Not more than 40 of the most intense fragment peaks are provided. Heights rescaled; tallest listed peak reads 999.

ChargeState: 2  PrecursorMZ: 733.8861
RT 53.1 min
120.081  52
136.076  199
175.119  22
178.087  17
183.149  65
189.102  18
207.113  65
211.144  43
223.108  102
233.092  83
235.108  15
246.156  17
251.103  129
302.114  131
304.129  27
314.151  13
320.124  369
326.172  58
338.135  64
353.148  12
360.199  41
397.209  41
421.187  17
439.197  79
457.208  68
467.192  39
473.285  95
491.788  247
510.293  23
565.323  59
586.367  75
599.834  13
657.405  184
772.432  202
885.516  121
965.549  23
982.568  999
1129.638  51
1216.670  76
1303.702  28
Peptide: YSSFPLDAILNAR
Certainty: 0.99
Other candidates: none
PTMs: none
Molecular formula: C67H103N17O20
Monoisotopic mass: 1465.7565 Da
Precursor mass error: +0.8 ppm
Share of listed intensity explained: 90%
Cleavages seen: 12 of 12
Stretches of unproven order: none
Identified fragments: 120.081 = imm F, 136.076 = imm Y, 175.119 = y1, 183.149 = internal PL-CO, 207.113 = internal SF-CO, 211.144 = internal PL, 223.108 = a2, 233.092 = b2-H2O, 235.108 = internal SF, 246.156 = y2, 251.103 = b2, 320.124 = b3-H2O, 326.172 = internal PLD, 338.135 = b3, 360.199 = y3, 397.209 = internal PLDA, 467.192 = b4-H2O, 473.285 = y4, 491.788 = y9++, 510.293 = internal PLDAI, 565.323 = y10++, 586.367 = y5, 599.834 = y11-H2O++, 657.405 = y6, 772.432 = y7, 885.516 = y8, 965.549 = y9-NH3, 982.568 = y9, 1129.638 = y10, 1216.670 = y11, 1303.702 = y12

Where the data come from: The sample: run type: standard. Frag. method: HCD. No biological sample was used; the peptides were synthesised.